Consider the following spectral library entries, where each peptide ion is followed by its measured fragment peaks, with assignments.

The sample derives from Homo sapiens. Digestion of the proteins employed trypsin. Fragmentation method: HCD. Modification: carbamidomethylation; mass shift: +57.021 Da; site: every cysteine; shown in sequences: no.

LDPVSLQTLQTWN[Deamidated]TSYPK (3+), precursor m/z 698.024
- 129.102|0.10 y1-H2O
- 136.076|0.16 Y immonium
- 147.113|0.14 y1
- 159.092|0.35 W immonium
- 169.134|0.55 internal-PV-CO
- 173.128|0.12
- 183.113|0.21
- 187.144|0.14 internal-TL-CO
- 197.129|0.35 internal-PV
- 201.123|0.42 a2
- 212.104|0.14 internal-QT-H2O
- 213.087|0.09 internal-DP
- 215.139|0.08 internal-TL
- 226.155|0.14 y2-H2O
- 229.118|0.41 b2
- 230.113|0.14 internal-QT
- 242.150|0.15 internal-LQ
- 244.166|1.00 y2
- 260.139|0.10 internal-TW-CO
- 266.150|0.17 internal-PVS-H2O
- 284.161|0.29 internal-PVS
- 288.134|0.09 internal-TW
- 304.673|0.14
- 312.155|0.08 internal-DPV
- 313.679|0.08
- 325.187|0.09 internal-LQT-H2O
- 326.170|0.16 b3
- 329.182|0.10 internal-SLQ
- 343.198|0.13 internal-LQT
- 361.216|0.08
- 379.234|0.15
- 397.245|0.21 a4
- 403.162|0.10 internal-TWN[Deamidated]
- 407.229|0.24 y3
- 412.220|0.15
- 414.272|0.08
- 425.241|0.12 b4
- 430.231|0.10 internal-SLQT
- 440.199|0.10 y7-NH3^2
- 494.261|0.28 y4
- 512.272|0.14 b5
- 525.303|0.42 internal-PVSLQ
- 554.258|0.16 y9-H2O^2
- 595.309|0.39 y5
- 607.346|0.13 b6-H2O
- 608.341|0.49
- 625.356|0.16 b6
- 626.353|0.33 internal-PVSLQT
- 710.336|0.65 y6
- 721.426|0.10
- 739.437|0.10
- 753.417|0.12 b7
- 836.457|0.14 b8-H2O
- 854.465|0.20 b8
- 877.467|0.10
- 896.415|0.57 y7
- 968.530|0.13
- 997.462|0.79 y8
- 1090.489|0.11
- 1107.512|0.18 y9-H2O
- 1108.502|0.38 y9-NH3
- 1125.522|0.44 y9
- 1238.611|0.11 y10
- 1339.655|0.11 y11
Estimated confidence: 99%

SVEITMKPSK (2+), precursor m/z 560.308
- 114.092|0.03
- 120.081|0.05
- 129.102|0.29 y1-H2O
- 136.076|0.13
- 141.636|0.03
- 147.113|0.04 y1
- 159.113|1.00 a2
- 167.040|0.03
- 173.128|0.03
- 177.042|0.02
- 187.108|0.47 b2
- 197.128|0.03 internal-IT-H2O
- 215.139|0.18 internal-IT
- 216.133|0.04 y2-H2O
- 225.125|0.03 internal-EI-H2O
- 243.135|0.05 internal-EI
- 250.119|0.04
- 316.151|0.42 b3
- 326.171|0.06 internal-EIT-H2O
- 331.198|0.32 y3
- 344.182|0.05 internal-EIT
- 402.734|0.04 y7^2
- 458.252|0.15 y8-H2O^2
- 459.293|0.05 y4
- 467.254|0.07 y8^2
- 547.681|0.05
- 548.081|0.07
- 562.317|0.04
- 590.331|0.08 y5
- 620.315|0.08
- 691.380|0.54 y6
- 785.065|0.04
- 804.467|0.38 y7
- 819.419|0.06
- 915.497|0.13 y8-H2O
- 933.503|0.48 y8
- 985.455|0.05
- 1008.200|0.05
- 1087.793|0.04
Estimated confidence: 99%